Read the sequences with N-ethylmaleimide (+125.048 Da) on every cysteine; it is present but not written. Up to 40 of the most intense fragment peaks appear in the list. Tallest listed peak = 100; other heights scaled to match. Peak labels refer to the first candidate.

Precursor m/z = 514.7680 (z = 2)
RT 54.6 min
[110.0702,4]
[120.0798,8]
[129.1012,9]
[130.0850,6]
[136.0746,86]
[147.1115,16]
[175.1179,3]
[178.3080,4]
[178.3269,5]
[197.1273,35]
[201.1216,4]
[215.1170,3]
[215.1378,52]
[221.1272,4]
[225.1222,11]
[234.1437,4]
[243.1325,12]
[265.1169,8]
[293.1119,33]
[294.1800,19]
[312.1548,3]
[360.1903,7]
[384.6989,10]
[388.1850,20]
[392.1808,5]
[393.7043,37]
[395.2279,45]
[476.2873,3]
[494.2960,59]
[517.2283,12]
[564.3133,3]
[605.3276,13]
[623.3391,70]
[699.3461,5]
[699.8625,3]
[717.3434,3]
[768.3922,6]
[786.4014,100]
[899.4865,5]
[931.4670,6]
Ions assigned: 786.4014 [y6], 136.0746 [immonium Y], 623.3391 [y5], 494.2960 [y4], 215.1378 [a2], 395.2279 [y3], 393.7043 [y6^2], 293.1119 [int(YE)], 388.1850 [b3-H2O], 294.1800 [y2], 147.1115 [y1], 605.3276 [y5-H2O], 243.1325 [b2], 517.2283 [b4-H2O], 225.1222 [b2-H2O], 384.6989 [y6-H2O^2], 129.1012 [y1-H2O], 120.0798 [immonium F], 265.1169 [int(YE-CO)], 768.3922 [y6-H2O], 130.0850 [y1-NH3], 899.4865 [y7], 392.1808 [int(YEV)], 201.1216 [int(VT)], 476.2873 [y4-H2O], 717.3434 [b6-H2O]
Top hit: ELYEVTFK (firm)
PTMs: none | Formula: C49H73N9O15 | Precursor mass error: -1.1 ppm | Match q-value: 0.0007 | Measured neutral mass: 1027.521 Da | Order taken from the database: none

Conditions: The study covers Yarrowia lipolytica and Rhodotorula toruloides. Recorded for this sample: strain: IFO0880; material: cells; method: label-free data-dependent acquisition, Orbitrap Fusion Lumos. Digestion protease: trypsin. Fragmentation mode: HCD.